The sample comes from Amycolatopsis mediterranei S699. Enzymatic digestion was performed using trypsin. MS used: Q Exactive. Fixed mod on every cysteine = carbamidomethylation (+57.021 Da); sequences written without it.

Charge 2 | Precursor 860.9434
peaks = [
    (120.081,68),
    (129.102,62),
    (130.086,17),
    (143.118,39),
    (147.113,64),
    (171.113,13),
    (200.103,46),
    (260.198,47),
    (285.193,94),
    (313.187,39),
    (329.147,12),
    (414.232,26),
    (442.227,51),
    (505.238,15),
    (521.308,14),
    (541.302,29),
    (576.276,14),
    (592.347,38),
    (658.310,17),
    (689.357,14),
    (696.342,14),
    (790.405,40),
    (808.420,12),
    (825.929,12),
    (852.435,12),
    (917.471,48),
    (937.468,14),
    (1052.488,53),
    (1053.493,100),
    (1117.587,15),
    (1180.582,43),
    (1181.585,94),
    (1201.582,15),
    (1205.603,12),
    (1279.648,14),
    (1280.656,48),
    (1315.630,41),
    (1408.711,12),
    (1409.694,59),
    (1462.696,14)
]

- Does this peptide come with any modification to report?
  No, none.

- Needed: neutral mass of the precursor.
  1719.872 Da, obtained as 2 × (m/z − 1.00728).

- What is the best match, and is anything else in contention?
  AAGIEVKDETDANFLK
Conf.: confident, 99%
Alternatives: nothing close

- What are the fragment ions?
  147.113 [y1+ +K], 260.198 [y2+ +L], 521.308 [y4+ +NF], 592.347 [y5+ +A], 808.420 [y7+ +TD], 937.468 [y8+ +E], 1052.488 [y9+ +D], 1180.582 [y10+ +K], 1279.648 [y11+ +V], 1408.711 [y12+ +E], 200.103 [b3+ +AAG], 313.187 [b4+ +I], 442.227 [b5+ +E], 541.302 [b6+ +V], 129.102 [y1-H2O+], 130.086 [y1-NH3+], 689.357 [y6-H2O+], 790.405 [y7-H2O+], 696.342 [y12-NH3++], 285.193 [a4+], 414.232 [a5+], 852.435 [prec-NH3++], 143.118 [int GI-CO], 171.113 [int GI], 120.081 [immonium F]

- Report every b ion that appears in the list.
  b3, b4, b5 and b6.

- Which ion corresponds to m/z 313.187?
  m/z 313.187: b4+, the first 4 residues (AAGI), charge 1+.

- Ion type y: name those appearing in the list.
  y1, y2, y4, y5, y7, y8, y9, y10, y11 and y12.

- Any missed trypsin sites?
  Yes, 1; the enzyme did not cut after K7.